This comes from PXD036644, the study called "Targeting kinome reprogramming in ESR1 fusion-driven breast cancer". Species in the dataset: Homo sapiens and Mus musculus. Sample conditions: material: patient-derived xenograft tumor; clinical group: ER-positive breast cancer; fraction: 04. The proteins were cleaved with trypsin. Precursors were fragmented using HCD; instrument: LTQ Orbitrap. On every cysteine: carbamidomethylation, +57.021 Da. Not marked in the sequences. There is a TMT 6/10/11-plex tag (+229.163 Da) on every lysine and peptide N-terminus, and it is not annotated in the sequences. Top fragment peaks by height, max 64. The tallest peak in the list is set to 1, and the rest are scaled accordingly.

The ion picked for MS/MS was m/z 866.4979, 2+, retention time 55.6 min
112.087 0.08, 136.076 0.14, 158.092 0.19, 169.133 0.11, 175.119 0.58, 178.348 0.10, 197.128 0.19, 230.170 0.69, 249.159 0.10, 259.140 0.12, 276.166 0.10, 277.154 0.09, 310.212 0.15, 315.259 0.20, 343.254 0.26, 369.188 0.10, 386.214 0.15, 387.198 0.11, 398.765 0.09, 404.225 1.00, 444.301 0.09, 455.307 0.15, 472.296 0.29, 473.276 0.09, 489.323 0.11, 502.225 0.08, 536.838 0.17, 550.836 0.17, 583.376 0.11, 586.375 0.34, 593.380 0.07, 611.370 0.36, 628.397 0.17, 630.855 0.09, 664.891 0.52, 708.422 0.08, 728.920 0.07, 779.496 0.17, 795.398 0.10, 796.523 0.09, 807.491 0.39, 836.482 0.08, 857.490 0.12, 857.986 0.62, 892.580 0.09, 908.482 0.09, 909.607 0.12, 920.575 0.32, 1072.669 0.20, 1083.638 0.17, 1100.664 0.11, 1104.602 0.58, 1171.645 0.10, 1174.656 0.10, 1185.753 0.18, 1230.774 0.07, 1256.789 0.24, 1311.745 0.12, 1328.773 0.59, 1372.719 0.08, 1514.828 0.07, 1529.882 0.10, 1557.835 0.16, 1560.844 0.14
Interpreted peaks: y1 175.12; y2 276.17; y3 404.23; y6 795.40; y7 908.48; y9 1104.60; y10++ 630.86; b1 343.25; b2 472.30; b3 628.40; b7 1100.66; b7++ 550.84; b9 1328.77; b9++ 664.89; b10++ 728.92; y1-NH3 158.09; y2-NH3 259.14; y3-H2O 386.21; y3-NH3 387.20; y4-NH3 502.23; y11-NH3 1372.72; b3-NH3 611.37; b4-NH3 708.42; b5-NH3 807.49; b6-NH3 920.58; b7-NH3 1083.64; b9-NH3 1311.75; a1 315.26; a2 444.30; a7 1072.67; precursor-H2O++ 857.49; precursor-NH3++ 857.99; PV-CO internal 169.13; PV internal 197.13; IY-CO internal 249.16; IY internal 277.15; PVI internal 310.21; PVIY internal 473.28; imm R-NH3 112.09; imm Y 136.08; whole tag 230.17
Interpretation: LERPVIYIDQTR, 99%
Formula: C75[13C]4H131N20[15N]O22 | Protein match: Amine oxidase [flavin-containing] B (MAOB, P27338) | Position in protein: 231-242 | Protein's organism: Homo sapiens | Observed mass: 1730.981 Da | Order not shown by the fragments: P4-V5, I8-D9